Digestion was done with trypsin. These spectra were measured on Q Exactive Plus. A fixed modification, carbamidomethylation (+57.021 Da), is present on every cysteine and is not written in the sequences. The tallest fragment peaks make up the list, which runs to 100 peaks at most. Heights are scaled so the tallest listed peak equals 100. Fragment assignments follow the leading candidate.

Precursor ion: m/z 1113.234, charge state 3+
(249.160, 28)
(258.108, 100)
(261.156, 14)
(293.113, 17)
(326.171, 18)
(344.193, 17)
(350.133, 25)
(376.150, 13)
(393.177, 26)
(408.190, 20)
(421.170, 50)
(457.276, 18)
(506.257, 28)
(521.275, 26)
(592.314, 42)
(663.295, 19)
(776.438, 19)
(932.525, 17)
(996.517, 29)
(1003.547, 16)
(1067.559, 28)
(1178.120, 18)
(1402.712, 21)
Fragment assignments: 261.156 [y2 +NK], 408.190 [y3 +M[Oxidation]], 521.275 [y4 +L], 592.314 [y5 +A], 776.438 [y7 +AL], 996.517 [y9 +GY], 1067.559 [y10 +A], 1402.712 [y25^2+], 258.108 [b3 +AGE], 421.170 [b4 +Y], 663.295 [b6 +IE], 344.193 [y3-CH4SO], 457.276 [y4-CH4SO], 932.525 [y9-CH4SO], 393.177 [a4], 293.113 [int(EY)], 350.133 [int(GEY)]
Suggested sequence: AGEYIEASYMNLQRPYTVAIAGYALALM[Oxidation]NK
Est. probability: 90%
Chemical formula: C150H233N37O45S2 | Theoretical neutral mass: 3336.6523 Da | Matched intensity: 80% | Measured neutral mass: 3336.680 Da | Residues whose order the peaks leave open: A1-E3, A7-I20, G22-Y23, A24-L25, N29-K30